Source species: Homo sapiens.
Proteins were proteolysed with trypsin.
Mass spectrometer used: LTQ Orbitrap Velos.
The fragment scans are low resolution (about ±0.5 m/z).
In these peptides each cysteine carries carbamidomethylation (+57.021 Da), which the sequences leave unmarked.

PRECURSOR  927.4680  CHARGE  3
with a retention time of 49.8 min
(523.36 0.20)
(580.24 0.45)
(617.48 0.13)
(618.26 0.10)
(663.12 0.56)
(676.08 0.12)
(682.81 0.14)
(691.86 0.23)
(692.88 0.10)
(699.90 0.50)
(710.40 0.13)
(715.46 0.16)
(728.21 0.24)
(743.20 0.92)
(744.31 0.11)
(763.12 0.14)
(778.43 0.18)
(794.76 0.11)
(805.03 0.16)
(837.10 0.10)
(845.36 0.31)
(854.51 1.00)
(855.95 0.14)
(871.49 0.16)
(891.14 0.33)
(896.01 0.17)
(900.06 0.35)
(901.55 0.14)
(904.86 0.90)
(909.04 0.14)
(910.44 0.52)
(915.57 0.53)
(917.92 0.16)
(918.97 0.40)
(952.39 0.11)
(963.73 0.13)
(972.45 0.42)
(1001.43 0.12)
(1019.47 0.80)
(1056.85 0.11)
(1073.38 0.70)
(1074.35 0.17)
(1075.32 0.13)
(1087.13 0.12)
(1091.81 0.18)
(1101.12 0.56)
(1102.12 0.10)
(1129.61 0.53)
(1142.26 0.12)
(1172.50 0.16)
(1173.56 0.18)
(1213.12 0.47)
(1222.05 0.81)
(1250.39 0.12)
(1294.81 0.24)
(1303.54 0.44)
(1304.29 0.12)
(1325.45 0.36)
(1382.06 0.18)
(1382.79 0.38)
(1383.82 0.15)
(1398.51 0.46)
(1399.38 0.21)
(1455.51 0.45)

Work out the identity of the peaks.
523.36 → y4
580.24 → y5 +G
743.20 → y6 +Y
871.49 → y7 +Q
972.45 → y8 +T
1073.38 → y9 +T
1172.50 → y10 +V
1398.51 → y12 +PE
699.90 → y12++
1455.51 → y13 +G
728.21 → y13++
710.40 → b7
910.44 → b9 +LS
1325.45 → b13
663.12 → b13++
1382.79 → b14 +G
691.86 → b14++
805.03 → b16++ +PE
854.51 → b17++ +V
904.86 → b18++ +T
1019.47 → b20++ +TQ
1101.12 → b21++ +Y
1129.61 → b22++ +G
1222.05 → b24++ +GQ
1303.54 → b25++ +Y
855.95 → y15-H2O++
682.81 → b14-H2O++
896.01 → b18-H2O++
744.31 → y6 13C
1074.35 → y9 13C
1383.82 → b14 13C
1399.38 → y12 13C

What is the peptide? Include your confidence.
{"GLSRQPALSAACLGPEVTTQYGGQYR": "99%"}